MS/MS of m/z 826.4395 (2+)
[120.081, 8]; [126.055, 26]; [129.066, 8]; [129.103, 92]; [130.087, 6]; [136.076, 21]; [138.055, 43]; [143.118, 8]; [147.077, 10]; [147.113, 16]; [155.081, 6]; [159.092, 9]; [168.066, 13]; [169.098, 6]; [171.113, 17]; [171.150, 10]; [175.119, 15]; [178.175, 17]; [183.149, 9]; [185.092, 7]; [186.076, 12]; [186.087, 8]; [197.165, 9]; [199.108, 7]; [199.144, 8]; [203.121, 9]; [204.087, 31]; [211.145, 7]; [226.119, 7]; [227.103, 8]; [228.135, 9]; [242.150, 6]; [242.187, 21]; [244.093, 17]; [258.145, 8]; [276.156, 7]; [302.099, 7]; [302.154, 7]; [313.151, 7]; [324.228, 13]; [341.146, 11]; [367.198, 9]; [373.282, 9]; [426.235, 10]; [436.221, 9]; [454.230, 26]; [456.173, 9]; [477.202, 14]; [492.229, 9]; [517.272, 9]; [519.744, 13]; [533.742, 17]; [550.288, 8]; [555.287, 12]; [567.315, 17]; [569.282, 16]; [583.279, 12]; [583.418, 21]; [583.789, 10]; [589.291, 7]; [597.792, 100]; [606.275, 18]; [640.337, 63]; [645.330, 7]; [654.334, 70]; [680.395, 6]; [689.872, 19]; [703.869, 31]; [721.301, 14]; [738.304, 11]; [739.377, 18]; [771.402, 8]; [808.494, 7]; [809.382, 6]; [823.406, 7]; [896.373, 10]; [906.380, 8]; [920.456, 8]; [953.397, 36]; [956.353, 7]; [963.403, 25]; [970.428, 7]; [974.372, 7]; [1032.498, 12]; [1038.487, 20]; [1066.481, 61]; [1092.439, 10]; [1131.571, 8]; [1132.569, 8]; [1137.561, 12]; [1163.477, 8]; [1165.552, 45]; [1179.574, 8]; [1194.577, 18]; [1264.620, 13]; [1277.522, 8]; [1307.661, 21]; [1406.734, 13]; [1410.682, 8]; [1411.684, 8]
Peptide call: KLPETGTHDSAGLVVAG, medium
Identified fragments:
597.79  b12++
654.33  b13++
703.87  b14++
242.19  b2
1307.66  b13
1194.58  b12
569.28  b11++
1406.73  b14
1137.56  b11
583.79  y13-H2O++
147.08  y2
228.14  y3-H2O
1411.68  y15 iso1
1410.68  y15
129.07  y2-H2O
645.33  b13-H2O++
242.15  internal AGL

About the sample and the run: Proteins were digested with trypsin. Mass spectrometer: Orbitrap Fusion Lumos. Fragmentation method: HCD.